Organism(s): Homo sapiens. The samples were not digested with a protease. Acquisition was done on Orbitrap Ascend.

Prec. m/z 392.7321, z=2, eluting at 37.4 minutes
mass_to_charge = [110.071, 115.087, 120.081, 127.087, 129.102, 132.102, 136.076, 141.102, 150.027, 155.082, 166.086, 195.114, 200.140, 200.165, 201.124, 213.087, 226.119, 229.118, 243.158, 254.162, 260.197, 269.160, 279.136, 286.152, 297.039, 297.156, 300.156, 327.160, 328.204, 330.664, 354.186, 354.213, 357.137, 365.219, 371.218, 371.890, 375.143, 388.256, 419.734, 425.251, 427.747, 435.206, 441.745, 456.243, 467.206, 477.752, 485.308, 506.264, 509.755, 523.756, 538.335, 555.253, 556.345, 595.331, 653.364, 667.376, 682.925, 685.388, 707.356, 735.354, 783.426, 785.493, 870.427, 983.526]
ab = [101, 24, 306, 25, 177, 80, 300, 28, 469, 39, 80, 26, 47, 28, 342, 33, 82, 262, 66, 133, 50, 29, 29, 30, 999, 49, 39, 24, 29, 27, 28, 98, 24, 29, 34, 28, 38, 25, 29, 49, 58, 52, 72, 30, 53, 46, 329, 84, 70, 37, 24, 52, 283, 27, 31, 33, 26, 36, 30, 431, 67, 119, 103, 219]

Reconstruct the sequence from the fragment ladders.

Precursor m/z = 392.7321, charge = 2+, neutral mass = 783.450 Da.

Start at 19.018 (water plus a proton) and follow the y series from the C-terminus:
y1 132.102: +113.084 = L/I
y2 260.197: +128.095 = K
y 388.256: +128.059 = a mass that would fit Q, or A + G
y 485.308: +97.052 = P
y 556.345: +71.037 = A
y 685.388: +129.043 = E
From the last y ion up to MH+: 99.07 = V

For the b series, read from the N-terminus and start from a proton (1.007):
b2 229.118: +228.111 = a mass that would fit D + L/I, or E + V, or M + P
b3 300.156: +71.038 = A
b 653.364: +353.208 = a gap, not read here
Remainder from the last b ion to MH+ minus water: 113.08 = L/I

That gives VEAP[128.059]KL; these steps do not settle the rest. L is written for L/I.

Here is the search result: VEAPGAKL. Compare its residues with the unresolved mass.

Gap 128.059 -> GA (128.059)
Whole peptide: calculated 783.449 Da, measured 783.450.

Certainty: 98%
Peak labels: 132.102 -> y1, 201.124 -> a2, 226.119 -> internal-APG, 229.118 -> b2, 243.158 -> y5++, 260.197 -> y2, 297.156 -> internal-APGA, 300.156 -> b3, 354.213 -> internal-PGAK, 388.256 -> y4, 485.308 -> y5, 556.345 -> y6, 653.364 -> b7, 667.376 -> y7-H2O, 685.388 -> y7